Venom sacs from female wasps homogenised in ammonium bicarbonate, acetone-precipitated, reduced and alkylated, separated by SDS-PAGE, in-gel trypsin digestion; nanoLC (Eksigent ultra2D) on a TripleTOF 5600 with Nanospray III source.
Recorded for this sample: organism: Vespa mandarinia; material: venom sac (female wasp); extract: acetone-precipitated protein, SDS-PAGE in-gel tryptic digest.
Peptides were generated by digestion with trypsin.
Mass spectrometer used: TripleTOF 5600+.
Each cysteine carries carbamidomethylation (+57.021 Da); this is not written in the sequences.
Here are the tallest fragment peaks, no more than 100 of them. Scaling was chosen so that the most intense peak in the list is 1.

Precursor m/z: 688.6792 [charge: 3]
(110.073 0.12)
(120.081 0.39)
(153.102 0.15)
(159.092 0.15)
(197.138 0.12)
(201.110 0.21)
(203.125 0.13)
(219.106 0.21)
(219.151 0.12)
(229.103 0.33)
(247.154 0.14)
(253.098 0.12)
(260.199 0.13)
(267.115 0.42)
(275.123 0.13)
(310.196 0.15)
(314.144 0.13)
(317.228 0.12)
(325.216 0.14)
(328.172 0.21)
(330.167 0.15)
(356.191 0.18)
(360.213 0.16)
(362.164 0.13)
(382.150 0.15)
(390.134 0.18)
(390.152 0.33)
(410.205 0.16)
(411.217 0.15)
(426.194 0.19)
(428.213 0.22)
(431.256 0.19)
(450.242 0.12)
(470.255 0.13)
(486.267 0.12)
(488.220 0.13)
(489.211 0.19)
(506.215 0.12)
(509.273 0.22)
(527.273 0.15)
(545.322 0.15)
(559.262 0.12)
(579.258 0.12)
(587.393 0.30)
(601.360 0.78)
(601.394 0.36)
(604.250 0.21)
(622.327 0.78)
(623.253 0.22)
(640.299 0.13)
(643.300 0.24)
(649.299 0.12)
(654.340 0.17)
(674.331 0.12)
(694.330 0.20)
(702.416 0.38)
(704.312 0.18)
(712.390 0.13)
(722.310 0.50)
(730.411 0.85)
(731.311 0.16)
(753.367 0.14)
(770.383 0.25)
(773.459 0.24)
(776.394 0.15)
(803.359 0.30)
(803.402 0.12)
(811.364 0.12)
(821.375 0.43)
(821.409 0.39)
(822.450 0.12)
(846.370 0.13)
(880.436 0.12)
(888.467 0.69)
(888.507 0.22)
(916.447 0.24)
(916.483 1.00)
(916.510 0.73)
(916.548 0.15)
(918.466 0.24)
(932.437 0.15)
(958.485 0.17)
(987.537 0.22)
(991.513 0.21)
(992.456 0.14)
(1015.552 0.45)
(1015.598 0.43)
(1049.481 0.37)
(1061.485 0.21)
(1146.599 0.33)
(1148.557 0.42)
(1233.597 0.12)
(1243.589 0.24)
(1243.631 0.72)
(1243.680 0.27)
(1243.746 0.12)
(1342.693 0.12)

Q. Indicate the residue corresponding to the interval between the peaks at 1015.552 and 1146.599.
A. gap=131.047; residue=methionine (M); residue mass=131.040

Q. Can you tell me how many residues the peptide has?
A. 19 residues.

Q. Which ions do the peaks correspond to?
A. 159.092 (W immonium), 267.115 (a2), 356.191 (int GLNA), 382.150 (b3), 431.256 (y4), 450.242 (y8-NH3(2+)), 601.360 (y6), 622.327 (y11(2+)), 623.253 (b6), 704.312 (b7-H2O), 712.390 (y7-H2O), 722.310 (b7), 730.411 (y7), 821.375 (b8), 916.483 (y8), 1015.552 (y9), 1049.481 (b10), 1146.599 (y10), 1148.557 (b11), 1243.631 (y11), 1342.693 (y12)

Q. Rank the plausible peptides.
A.
1. YMSSGPVVPMVWEGLNAVK: 99%